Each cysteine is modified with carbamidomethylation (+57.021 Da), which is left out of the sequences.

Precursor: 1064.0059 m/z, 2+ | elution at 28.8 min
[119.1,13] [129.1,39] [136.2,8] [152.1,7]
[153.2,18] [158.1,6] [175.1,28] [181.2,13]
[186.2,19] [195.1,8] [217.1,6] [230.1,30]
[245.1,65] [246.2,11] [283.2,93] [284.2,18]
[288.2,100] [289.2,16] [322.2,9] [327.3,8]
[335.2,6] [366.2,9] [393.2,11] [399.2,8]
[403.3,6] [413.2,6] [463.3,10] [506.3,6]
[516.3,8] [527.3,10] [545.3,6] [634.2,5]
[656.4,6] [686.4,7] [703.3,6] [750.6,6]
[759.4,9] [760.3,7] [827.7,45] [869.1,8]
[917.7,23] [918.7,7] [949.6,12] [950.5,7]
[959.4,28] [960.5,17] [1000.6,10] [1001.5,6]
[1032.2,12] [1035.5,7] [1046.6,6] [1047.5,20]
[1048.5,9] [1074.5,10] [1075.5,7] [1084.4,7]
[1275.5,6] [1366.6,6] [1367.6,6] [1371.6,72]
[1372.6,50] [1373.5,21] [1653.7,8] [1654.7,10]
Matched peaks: 158.1 [y1-NH3], 175.1 [y1], 230.1 [b2], 288.2 [y2], 327.3 [b3], 403.3 [y3], 516.3 [y4], 527.3 [b10²⁺], 686.4 [y12²⁺], 750.6 [y13²⁺], 759.4 [y6], 827.7 [y15²⁺], 949.6 [y17²⁺], 959.4 [y8], 960.5 [y8 iso1], 1035.5 [b10-H2O], 1074.5 [y9], 1075.5 [y9 iso1], 1371.6 [y12], 1372.6 [y12 iso1], 1653.7 [y15]
Match: TQPM[+15.9949]PGKPAEDAENELDIR
Match probability: 99%
PTMs: oxidation on M4
Formula: C88H143N25O34S
Calculated mass: 2125.9950 Da
Matched intensity: 45%
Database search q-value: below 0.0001
Protein: ECA polysaccharide chain length modulation protein (wzzE, P0AG01)
Position in protein: 2-20
Protein's organism: Escherichia coli

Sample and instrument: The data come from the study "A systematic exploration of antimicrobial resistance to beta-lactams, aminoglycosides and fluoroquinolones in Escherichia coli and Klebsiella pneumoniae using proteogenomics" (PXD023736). The sample was sourced from Escherichia coli. Sample conditions: material: cell pellet; medium: Mueller-Hinton II broth; time: overnight culture. The protease used was trypsin. Setup: Orbitrap Fusion Lumos, HCD. Fragments were measured at unit resolution, so match them within 0.5 m/z.